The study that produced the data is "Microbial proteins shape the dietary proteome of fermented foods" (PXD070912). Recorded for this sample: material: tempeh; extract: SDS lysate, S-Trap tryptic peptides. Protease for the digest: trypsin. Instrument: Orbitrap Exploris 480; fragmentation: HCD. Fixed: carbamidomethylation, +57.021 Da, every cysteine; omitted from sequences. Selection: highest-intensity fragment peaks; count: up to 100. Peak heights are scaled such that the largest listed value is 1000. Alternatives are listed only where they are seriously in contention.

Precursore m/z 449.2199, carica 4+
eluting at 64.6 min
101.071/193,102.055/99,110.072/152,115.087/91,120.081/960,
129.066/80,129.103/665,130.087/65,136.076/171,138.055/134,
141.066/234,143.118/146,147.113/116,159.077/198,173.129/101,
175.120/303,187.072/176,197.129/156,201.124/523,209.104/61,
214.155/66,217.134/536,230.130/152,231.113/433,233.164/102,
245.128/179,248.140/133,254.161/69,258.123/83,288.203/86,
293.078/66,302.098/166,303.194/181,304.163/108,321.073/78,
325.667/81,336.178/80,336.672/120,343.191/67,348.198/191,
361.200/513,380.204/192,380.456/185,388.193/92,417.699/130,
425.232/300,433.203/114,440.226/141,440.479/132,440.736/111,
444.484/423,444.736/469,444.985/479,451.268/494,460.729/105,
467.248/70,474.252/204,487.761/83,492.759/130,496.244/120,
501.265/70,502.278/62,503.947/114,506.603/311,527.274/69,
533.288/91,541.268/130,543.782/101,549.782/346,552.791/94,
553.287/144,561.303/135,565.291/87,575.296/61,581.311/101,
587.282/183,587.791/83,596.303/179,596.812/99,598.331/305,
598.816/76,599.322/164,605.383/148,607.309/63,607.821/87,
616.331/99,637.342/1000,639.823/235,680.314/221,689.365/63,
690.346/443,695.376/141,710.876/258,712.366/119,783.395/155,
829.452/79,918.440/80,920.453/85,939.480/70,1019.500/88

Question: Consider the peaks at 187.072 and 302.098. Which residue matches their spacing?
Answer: For a gap of 115.026, the match is aspartate (D), with residue mass 115.027.

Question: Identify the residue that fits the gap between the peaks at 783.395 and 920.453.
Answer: A gap of 137.058 fits histidine (H), residue mass 137.059.

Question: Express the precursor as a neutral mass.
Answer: Mass (neutral) 1792.850 Da, computed as (m/z − 1.00728) × 4.

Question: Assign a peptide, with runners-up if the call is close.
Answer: ADDITSSLAHAHVDWR
Conf.: 99%

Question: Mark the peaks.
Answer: immonium H = 110.07, a2 = 159.08, y1 = 175.12, b2 = 187.07, b3 = 302.10, y2-H2O = 343.19, y2 = 361.20, y7++ = 460.73, y8++ = 496.24, y9-H2O++ = 543.78, y9++ = 552.79, y4 = 575.30, y10-NH3++ = 587.79, y10++ = 596.30, y11++ = 639.82, y12++ = 690.35, y6 = 783.40, y7 = 920.45

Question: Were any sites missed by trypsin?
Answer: No, none.

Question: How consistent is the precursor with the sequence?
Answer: m/z calculated: 449.2196. Resulting error: +0.7 ppm.